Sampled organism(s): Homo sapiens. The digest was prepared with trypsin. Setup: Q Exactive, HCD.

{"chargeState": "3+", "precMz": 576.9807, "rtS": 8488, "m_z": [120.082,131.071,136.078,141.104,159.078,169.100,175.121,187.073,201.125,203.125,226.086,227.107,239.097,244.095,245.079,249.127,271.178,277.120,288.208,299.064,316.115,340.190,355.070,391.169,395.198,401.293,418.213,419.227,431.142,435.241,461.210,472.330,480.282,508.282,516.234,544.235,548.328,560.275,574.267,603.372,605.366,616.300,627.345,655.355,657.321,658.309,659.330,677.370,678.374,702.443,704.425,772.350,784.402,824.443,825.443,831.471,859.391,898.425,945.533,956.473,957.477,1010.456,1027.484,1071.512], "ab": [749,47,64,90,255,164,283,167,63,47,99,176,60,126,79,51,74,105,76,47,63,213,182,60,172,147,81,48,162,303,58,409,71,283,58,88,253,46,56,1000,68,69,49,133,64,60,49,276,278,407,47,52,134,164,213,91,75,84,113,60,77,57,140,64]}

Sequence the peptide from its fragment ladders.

The precursor's neutral mass is 1727.920 Da, given m/z 576.9807 and charge 3+.

Start at 19.018 (water plus a proton) and follow the y series from the C-terminus:
y1 175.121: +156.103 = R
y2 288.208: +113.087 = L/I
y3 401.293: +113.085 = L/I
y4 472.330: +71.037 = A
y5 603.372: +131.042 = M
y6 702.443: +99.071 = V
y8 945.533: +243.090 = a gap that could be D + Q, or E + N, or G + W
Step from the last y ion to MH+: 783.39 = a gap (residues unknown)

With a proton (1.007) as the starting point, the b ladder from the N-terminus reads:
b2 169.100: +168.093 = a gap that could be A + P
b4 395.198: +226.098 = a gap that could be E + P
b5 508.282: +113.084 = L/I
b6 655.355: +147.073 = F
b7 784.402: +129.047 = E
b9 1027.484: +243.082 = a gap that could be D + Q, or E + N, or G + W

Result: <168.093><226.098>LFE<243.082>VMALLR, incomplete where a mass is shown. Read L as L or I.

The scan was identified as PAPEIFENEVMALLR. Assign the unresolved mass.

- PA: calculated 168.090, observed 168.093
- PE: calculated 226.095, observed 226.098
- NE: calculated 243.086, observed 243.082
The whole peptide comes to 1727.892 Da, against 1727.920 measured.

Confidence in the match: high, 99%
Ions assigned: {"imm F": 120.082, "a2+": 141.104, "b2+": 169.100, "y1+": 175.121, "int. EN-H2O": 226.086, "int. PE": 227.107, "int. EN": 244.095, "int. FE-CO": 249.127, "y2-NH3+": 271.178, "int. FE": 277.120, "y2+": 288.208, "int. PEI": 340.190, "int. FEN": 391.169, "b4+": 395.198, "y3+": 401.293, "y4+": 472.330, "b5+": 508.282, "y5+": 603.372, "b6+": 655.355, "y6+": 702.443, "b7+": 784.402, "y8+": 945.533, "b9-NH3+": 1010.456, "b9+": 1027.484}